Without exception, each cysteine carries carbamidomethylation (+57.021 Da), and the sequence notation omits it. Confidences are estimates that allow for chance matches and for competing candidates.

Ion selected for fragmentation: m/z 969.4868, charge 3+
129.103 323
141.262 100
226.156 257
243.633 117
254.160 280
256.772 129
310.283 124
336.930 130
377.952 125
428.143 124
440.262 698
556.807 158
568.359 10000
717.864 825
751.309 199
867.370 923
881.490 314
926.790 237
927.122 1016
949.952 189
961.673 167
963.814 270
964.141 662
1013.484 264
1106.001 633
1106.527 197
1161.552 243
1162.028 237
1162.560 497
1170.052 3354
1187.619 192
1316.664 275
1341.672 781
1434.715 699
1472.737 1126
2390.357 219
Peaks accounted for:
ion	m/z
y5	568.359
y8 +PTD	881.490
y13	1434.715
y13++	717.864
y26+++	926.790
b2 +KP	226.156
b14	1472.737
b19++	1013.484
b22++ +PTD	1170.052
y1-H2O	129.103
prec-NH3+++	963.814
int. PR	254.160
prec-NH3+++ 13C	964.141
First choice: KPPSEASELTFEGVPMTHSPTDPRPAK
Assignment confidence: tentative, 60%
Not ruled out: none close
Neutral mass: 2905.439 Da

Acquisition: Taxonomy: Homo sapiens. Proteins were proteolysed with trypsin. Spectra were acquired by HCD fragmentation.